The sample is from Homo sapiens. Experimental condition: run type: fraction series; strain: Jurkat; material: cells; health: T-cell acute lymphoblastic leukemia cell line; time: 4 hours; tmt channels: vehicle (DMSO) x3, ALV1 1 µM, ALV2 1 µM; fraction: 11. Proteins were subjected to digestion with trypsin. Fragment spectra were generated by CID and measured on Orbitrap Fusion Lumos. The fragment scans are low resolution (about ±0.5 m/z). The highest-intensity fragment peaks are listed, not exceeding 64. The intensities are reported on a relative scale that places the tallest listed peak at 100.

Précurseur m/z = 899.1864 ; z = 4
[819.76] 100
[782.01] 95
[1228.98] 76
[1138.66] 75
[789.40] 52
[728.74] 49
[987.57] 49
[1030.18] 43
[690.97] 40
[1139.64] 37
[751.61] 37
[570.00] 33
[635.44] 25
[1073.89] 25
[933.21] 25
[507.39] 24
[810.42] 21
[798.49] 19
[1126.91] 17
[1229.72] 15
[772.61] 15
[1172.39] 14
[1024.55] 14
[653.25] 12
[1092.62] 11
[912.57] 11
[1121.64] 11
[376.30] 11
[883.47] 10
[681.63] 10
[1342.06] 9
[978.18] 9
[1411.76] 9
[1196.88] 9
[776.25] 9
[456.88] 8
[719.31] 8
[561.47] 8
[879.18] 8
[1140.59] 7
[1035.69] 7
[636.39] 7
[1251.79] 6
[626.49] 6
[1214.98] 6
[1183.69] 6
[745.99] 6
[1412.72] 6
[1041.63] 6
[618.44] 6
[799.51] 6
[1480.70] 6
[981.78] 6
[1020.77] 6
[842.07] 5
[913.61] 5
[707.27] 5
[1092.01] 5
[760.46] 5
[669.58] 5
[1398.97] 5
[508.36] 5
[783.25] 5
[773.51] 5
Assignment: [TMT6plex]-NARPEDLMNM[Oxidation]QHC[Carbamidomethyl]NLLC[Carbamidomethyl]LPENYQMK[TMT6plex] 55%; alternatively [TMT6plex]-NARPEDLM[Oxidation]NMQHC[Carbamidomethyl]NLLC[Carbamidomethyl]LPENYQMK[TMT6plex] 45%
Taxon: Homo sapiens
Observed mass: 3592.716 Da
Fragment matches for the first candidate: y1 at 376.30, b6^2 or y5^2 at 456.88, y2 at 507.39, y2+i at 508.36, y7^2 at 570.00, y3-NH3 at 618.44, y8^2 at 626.49, y3 at 635.44, y3+i at 636.39, b14^3 at 653.25, b15^3 at 690.97, b16^3 at 728.74, b17^3 at 782.01, y4 at 798.49, y4+i at 799.51, b18^3 or y11^2 at 819.76, b12^2 at 842.07, y5 or b6 at 912.57, y20^3 or b21^3 at 933.21, b22^3 at 987.57, b23^3 at 1030.18, b15^2 at 1035.69, y6 at 1041.63, b24^3 at 1073.89, b16^2 at 1092.01, y7-NH3 at 1121.64, y7 at 1138.66, y7+i at 1139.64, b17^2 at 1172.39, b18^2 at 1228.98, y8 at 1251.79, y19^2 or b20^2 at 1342.06, y9 at 1411.76, y9+i at 1412.72